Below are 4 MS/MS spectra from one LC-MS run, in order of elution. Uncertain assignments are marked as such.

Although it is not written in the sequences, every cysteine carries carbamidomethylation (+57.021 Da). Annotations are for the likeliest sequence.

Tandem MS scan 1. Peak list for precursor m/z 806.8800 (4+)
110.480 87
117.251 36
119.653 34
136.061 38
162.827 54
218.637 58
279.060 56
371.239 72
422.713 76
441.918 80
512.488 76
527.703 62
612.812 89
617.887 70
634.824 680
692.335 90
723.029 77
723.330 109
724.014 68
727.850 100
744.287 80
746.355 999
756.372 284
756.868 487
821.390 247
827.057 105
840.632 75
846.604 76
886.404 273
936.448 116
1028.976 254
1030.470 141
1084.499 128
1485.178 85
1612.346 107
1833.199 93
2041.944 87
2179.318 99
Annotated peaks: [(371.239, "y3 +PVR"), (634.824, "y12(2+)"), (692.335, "y13(2+) +D"), (727.850, "y14(2+) +A"), (756.372, "y15(2+) +G"), (886.404, "y17(2+) +ME"), (1028.976, "y20(2+) +GEV"), (746.355, "b6"), (612.812, "b11(2+)"), (1084.499, "y21-NH3(2+)"), (756.868, "y15(2+) isotope")]
ID: RPQYSNPPVQGEVMEGADNQGAGEQGRPVR at M+1
Posterior probability: 0.55
Next best: RPQYSNPPVQ[Deamidated]GEVMEGADNQGAGEQGRPVR 0.30

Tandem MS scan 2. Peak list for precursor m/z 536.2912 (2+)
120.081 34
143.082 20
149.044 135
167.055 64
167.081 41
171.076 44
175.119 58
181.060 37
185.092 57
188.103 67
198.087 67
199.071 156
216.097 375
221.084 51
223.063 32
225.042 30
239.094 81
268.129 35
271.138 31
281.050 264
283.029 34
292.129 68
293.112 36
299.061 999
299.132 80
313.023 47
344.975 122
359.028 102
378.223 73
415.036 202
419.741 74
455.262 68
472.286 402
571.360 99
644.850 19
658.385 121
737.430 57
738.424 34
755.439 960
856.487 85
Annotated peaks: [(175.119, "y1 +R"), (472.286, "y4 +PSL"), (571.360, "y5 +V"), (658.385, "y6 +S"), (755.439, "y7 +P"), (378.223, "y7(2+)"), (856.487, "y8 +T"), (216.097, "b2 +NT"), (455.262, "y4-NH3"), (737.430, "y7-H2O"), (419.741, "y8-H2O(2+)"), (198.087, "b2-H2O"), (199.071, "b2-NH3"), (299.132, "b3-H2O"), (188.103, "a2"), (167.081, "PS-H2O internal"), (185.092, "PS internal")]
ID: NTTPSVPSLR
Posterior probability: 0.99
Next best: none found
Chemical formula: C45H78N14O16 | Calculated monoisotopic mass: 1070.5720 Da

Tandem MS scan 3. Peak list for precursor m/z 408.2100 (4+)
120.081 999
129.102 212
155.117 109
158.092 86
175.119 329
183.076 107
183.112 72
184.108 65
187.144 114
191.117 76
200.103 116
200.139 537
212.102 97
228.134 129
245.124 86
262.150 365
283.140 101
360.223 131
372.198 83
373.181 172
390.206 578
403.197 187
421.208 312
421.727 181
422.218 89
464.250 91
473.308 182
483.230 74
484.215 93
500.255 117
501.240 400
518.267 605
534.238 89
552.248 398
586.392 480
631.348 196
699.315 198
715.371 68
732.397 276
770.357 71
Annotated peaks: [(175.119, "y1 +R"), (262.150, "y2 +S"), (390.206, "y3 +Q"), (518.267, "y4 +Q"), (631.348, "y5 +L"), (732.397, "y6 +T"), (421.208, "b3 +KYE"), (552.248, "b4 +M"), (699.315, "b5 +F"), (770.357, "b6 +A"), (158.092, "y1-NH3"), (245.124, "y2-NH3"), (372.198, "y3-H2O"), (373.181, "y3-NH3"), (500.255, "y4-H2O"), (501.240, "y4-NH3"), (715.371, "y6-NH3"), (421.727, "y7-H2O(2+)"), (422.218, "y7-NH3(2+)"), (403.197, "b3-H2O"), (534.238, "b4-H2O"), (200.103, "AQ internal"), (120.081, "imm F")]
ID: KYEMFAQTLQQSR
Posterior probability: 0.90
Next best: none found
Chemical formula: C71H112N20O22S | Calculated monoisotopic mass: 1628.7981 Da

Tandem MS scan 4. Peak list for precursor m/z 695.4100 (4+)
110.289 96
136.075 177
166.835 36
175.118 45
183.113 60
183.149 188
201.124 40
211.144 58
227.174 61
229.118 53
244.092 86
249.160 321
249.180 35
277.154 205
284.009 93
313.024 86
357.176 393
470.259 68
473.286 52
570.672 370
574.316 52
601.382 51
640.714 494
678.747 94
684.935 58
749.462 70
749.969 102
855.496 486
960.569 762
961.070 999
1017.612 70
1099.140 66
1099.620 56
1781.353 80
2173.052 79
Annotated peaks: [(175.118, "y1 +R"), (473.286, "y4 +ANL"), (601.382, "y5 +K"), (684.935, "y12(2+)"), (749.462, "y13(2+) +E"), (855.496, "y15(2+) +PD"), (570.672, "y15(3+)"), (960.569, "y17(2+) +PL"), (640.714, "y17(3+)"), (229.118, "b2 +LD"), (357.176, "b3 +Q"), (470.259, "b4 +L"), (201.124, "a2"), (183.149, "IP-CO internal"), (211.144, "IP internal"), (227.174, "LI internal"), (244.092, "DQ internal"), (249.160, "IY-CO internal"), (277.154, "IY internal"), (136.075, "imm Y"), (749.969, "y13(2+) isotope"), (961.070, "y17(2+) isotope")]
ID: LDQLIYIPLPDEKSRVAILKANLR
Posterior probability: 0.90
Next best: none found
Chemical formula: C127H216N34O35 | Calculated monoisotopic mass: 2777.6167 Da

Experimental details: The sample is from Homo sapiens. Protein digestion was performed with trypsin. Method used for fragmentation: HCD.